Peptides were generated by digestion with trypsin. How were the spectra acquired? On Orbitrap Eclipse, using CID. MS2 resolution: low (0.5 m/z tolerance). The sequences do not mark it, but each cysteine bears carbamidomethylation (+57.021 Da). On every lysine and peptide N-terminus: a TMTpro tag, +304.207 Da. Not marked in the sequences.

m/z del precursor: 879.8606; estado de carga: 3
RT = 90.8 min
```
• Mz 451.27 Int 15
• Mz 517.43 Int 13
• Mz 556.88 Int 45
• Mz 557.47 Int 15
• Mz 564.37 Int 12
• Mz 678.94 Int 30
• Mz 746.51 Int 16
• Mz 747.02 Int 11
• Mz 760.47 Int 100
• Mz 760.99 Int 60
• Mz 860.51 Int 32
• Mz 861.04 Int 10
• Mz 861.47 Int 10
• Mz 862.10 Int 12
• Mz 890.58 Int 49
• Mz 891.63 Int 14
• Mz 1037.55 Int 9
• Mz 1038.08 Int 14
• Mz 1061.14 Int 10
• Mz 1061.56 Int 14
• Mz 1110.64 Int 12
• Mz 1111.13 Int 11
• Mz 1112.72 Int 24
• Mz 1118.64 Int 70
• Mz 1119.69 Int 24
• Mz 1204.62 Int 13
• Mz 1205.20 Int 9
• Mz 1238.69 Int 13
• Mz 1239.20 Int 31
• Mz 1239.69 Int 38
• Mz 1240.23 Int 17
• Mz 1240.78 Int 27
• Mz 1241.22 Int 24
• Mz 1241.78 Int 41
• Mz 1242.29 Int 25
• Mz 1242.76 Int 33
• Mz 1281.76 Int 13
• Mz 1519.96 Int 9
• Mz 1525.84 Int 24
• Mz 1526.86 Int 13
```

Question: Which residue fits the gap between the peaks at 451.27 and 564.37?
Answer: The match is leucine or isoleucine (L/I): gap 113.10, residue mass 113.08.

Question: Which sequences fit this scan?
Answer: LVYKPFYPMPSAALK
How sure: firm

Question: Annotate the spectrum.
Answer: 451.27 is y1; 517.43 is b2; 556.88 is b4^2; 564.37 is y2; 678.94 is b6^2; 760.47 is b7^2; 890.58 is y6; 891.63 is y6 13C; 1038.08 is b13^2; 1061.56 is y13^2; 1110.64 is y14^2; 1112.72 is b4; 1118.64 is y8; 1119.69 is y8 13C; 1281.76 is y9; 1519.96 is b7; 1525.84 is y11; 1526.86 is y11 13C

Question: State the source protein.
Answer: Dipeptide-binding ABC transporter, periplasmic substrate-binding component (KY5_5211, A0A291QEU3), residues 188 to 202.

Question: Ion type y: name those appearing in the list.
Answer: y1, y2, y6, y8, y9, y11, y13 and y14.